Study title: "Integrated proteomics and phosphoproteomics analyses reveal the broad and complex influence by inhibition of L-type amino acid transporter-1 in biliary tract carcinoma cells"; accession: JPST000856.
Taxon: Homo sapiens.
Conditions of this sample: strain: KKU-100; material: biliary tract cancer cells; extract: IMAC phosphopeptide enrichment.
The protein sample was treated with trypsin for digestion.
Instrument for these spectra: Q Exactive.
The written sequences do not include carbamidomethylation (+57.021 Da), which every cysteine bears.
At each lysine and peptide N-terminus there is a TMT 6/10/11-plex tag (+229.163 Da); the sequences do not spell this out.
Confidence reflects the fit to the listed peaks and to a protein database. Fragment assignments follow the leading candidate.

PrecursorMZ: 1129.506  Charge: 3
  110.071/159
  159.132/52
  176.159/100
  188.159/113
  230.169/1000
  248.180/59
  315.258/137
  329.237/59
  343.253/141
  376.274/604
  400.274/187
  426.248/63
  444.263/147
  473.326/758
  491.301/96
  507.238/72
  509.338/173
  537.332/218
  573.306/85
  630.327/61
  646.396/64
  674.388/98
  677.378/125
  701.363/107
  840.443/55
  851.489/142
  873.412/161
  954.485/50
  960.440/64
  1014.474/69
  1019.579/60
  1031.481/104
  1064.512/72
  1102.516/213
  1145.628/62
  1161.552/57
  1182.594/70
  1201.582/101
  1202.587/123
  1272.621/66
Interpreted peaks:
mz,ion
230.17,tag ion
376.27,y1
537.33,b3
400.27,b2
509.34,a3
110.07,imm(H)
343.25,b1
315.26,a1
677.38,y3
674.39,b4
491.30,y2
1182.59,y7
646.40,a4
1161.55,b9-H3PO4
840.44,y4
954.49,y5
Suggested sequence: IGHHS(+79.97)TSDDSSAYRS(+79.97)VDEVNYWDK, 0.10; alternatively IGHHS(+79.97)TSDDS(+79.97)SAYRSVDEVNYWDK, 0.10; alternatively IGHHS(+79.97)TSDDSS(+79.97)AYRSVDEVNYWDK, 0.05; alternatively IGHHS(+79.97)TSDDSSAY(+79.97)RSVDEVNYWDK, 0.05
The peaks do not settle the modification site.
Observed mass: 3385.496 Da